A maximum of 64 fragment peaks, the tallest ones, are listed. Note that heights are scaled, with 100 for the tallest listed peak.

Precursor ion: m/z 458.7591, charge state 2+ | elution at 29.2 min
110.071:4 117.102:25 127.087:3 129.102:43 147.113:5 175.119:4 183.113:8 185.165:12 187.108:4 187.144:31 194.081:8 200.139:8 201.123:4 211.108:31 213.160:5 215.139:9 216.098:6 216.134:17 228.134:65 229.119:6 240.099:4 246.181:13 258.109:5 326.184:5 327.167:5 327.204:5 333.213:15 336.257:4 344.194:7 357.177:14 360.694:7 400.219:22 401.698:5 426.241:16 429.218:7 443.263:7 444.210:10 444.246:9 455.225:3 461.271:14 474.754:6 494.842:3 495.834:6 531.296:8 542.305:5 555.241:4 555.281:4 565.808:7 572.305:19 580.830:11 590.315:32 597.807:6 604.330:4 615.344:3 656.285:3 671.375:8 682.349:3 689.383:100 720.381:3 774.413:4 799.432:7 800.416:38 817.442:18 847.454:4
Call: VQVEQSKV (near certain, 99%)
Modifications: none | Precursor mass error: +1.2 ppm | Cleavages seen: 7 of 7 | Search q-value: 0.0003 | Organism: Homo sapiens | Neutral mass: 915.504 Da
Assignments:
y2 246.181
y3 333.213
y4 461.271
y5 590.315
y6 689.383
y7 817.442
b2 228.134
b3 327.204
b7 799.432
b7++ 400.219
y4-H2O 443.263
y4-NH3 444.246
y5-H2O 572.305
y6-H2O 671.375
y7-NH3 800.416
b2-NH3 211.108
a2 200.139
VE-CO internal 201.123
QS internal 216.098
SK internal 216.134
VE internal 229.119
EQ-H2O internal 240.099
EQ internal 258.109
QSK-H2O internal 326.184
QSK internal 344.194
QVE internal 357.177
VEQS internal 444.210

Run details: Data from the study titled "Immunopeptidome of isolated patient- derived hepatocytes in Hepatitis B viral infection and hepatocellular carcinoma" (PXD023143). Taxon: Homo sapiens. Sample conditions: extract: HLA-I bound peptides (immunoprecipitation). Peptides analyzed as is, no protease digest. Tandem mass spectra were obtained on Orbitrap Fusion Lumos by means of HCD fragmentation.